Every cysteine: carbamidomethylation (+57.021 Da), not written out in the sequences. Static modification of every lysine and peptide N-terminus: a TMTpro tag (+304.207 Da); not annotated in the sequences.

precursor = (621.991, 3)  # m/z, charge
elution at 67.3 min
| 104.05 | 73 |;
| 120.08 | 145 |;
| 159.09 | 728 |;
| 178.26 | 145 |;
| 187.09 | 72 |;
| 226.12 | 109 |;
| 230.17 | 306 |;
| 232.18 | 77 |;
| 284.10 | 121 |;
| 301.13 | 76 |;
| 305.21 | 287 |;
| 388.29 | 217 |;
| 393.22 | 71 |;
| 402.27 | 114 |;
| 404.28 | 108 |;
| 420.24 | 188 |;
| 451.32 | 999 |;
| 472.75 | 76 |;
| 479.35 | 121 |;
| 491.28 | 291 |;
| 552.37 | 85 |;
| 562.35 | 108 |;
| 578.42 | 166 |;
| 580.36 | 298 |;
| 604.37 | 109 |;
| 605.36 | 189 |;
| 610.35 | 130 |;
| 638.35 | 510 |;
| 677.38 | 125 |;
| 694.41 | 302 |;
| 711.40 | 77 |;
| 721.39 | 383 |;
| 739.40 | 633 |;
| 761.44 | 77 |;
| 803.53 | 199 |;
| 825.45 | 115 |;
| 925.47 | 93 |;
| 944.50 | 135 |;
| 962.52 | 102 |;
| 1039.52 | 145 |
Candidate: DAFTWNMNEK
Confidence: near certain, 99%
Not ruled out: none
Molecular formula: C71[13C]14H128N16[15N]4O24S
Bonds covered: 9 of 9
Protein match: SWI/SNF-related matrix-associated actin-dependent regulator of chromatin subfamily B member 1 (Smarcb1, Q9Z0H3)
Position in protein: 202-211
Protein's organism: Mus musculus
Order not fixed by the main ion series: none
Explained peaks:
immonium M	104.05
immonium F	120.08
immonium W	159.09
int. WN	301.13
cleaved tag	305.21
b1	420.24
y1	451.32
b2	491.28
y2-H2O	562.35
y2	580.36
a3	610.35
b3	638.35
y3-NH3	677.38
y3	694.41
a4	711.40
b4-H2O	721.39
b4	739.40
y4	825.45
b5	925.47
b6	1039.52

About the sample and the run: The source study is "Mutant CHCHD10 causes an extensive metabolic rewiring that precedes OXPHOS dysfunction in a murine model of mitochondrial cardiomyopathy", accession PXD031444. Organism: Mus musculus. Sample details: material: heart. Protein digestion was performed with trypsin. Recorded with HCD fragmentation (instrument: Orbitrap Fusion Lumos).